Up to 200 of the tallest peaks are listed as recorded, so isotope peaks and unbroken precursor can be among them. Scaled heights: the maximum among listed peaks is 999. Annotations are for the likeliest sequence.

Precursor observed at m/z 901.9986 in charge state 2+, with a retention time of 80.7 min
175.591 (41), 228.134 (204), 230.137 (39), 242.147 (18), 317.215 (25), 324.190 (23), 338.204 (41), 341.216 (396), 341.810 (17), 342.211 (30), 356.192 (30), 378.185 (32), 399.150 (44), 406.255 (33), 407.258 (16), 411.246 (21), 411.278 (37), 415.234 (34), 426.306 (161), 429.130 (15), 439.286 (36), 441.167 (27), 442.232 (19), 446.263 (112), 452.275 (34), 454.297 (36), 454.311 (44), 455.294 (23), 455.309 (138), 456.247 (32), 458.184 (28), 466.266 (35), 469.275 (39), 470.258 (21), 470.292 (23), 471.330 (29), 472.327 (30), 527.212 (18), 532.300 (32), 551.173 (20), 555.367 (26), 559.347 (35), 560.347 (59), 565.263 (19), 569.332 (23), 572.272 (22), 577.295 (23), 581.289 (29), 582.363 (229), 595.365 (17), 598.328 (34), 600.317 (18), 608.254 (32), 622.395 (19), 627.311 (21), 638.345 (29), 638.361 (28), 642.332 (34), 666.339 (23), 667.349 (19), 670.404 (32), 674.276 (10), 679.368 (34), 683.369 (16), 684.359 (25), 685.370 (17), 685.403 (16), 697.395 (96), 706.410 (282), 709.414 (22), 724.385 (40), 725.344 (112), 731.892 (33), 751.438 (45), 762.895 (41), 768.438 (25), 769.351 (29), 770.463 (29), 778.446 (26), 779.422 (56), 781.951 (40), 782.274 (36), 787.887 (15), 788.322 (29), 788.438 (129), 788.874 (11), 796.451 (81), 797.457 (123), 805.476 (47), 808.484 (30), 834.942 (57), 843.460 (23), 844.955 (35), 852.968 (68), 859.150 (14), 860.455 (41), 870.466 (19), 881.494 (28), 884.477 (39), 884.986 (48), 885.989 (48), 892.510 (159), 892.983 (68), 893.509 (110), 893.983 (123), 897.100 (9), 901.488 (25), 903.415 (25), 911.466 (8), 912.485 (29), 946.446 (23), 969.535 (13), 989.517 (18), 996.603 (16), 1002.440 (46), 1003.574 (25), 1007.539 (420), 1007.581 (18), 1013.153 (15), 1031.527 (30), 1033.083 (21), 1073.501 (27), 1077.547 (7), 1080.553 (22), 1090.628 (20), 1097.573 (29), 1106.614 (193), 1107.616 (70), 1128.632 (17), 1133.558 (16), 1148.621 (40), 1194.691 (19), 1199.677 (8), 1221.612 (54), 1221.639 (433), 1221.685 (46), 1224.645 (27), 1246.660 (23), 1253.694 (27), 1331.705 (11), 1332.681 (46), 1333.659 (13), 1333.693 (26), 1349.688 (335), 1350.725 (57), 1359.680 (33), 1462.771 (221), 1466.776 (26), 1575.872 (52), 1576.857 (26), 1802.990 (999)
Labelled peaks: y3 at 317.215 | y4 at 446.263 | y5 at 559.347 | y6 at 706.410 | y7 at 805.476 | y8 at 892.510 | y9 at 1007.539 | y10 at 1106.614 | y11 at 1221.639 | y12 at 1349.688 | y13 at 1462.771 | y13^2 at 731.892 | y14 at 1575.872 | y14^2 at 788.438 | b2 at 228.134 | b3 at 341.216 | b4 at 454.297 | b5 at 582.363 | b6 at 697.395 | b7 at 796.451 | b8 at 911.466 | b10 at 1097.573 | y9-18 at 989.517 | y12-18 at 1331.705 | y12-17 at 1332.681 | y12-18^2 at 666.339 | y15-18^2 at 843.460 | b3-17 at 324.190 | b6-18 at 679.368 | b7-18 at 778.446 | b7-17 at 779.422 | b10-17 at 1080.553 | a4 at 426.306 | prec-18^2 at 892.983 | prec at 1802.990 | LQDV internal at 456.247 | QDVD internal at 458.184 | ILQD internal at 470.258 | y8+i at 893.509 | y10+i at 1107.616 | y12-17+i at 1333.693
Matches:
* VQILQDVDSVFIEGLK | very strong
Error: +0.0 ppm
Intensity explained: 61%
Backbone bonds with an ion: 12 of 15
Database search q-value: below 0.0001
Protein: GMP synthase [glutamine-hydrolyzing] (guaA, A5FHB4)
Protein positions: 405-420

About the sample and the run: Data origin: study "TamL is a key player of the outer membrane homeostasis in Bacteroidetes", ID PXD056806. The sample is from Flavobacterium johnsoniae. Experimental condition: medium: CYE medium. Proteins were proteolysed with trypsin. Spectra were acquired on timsTOF Pro.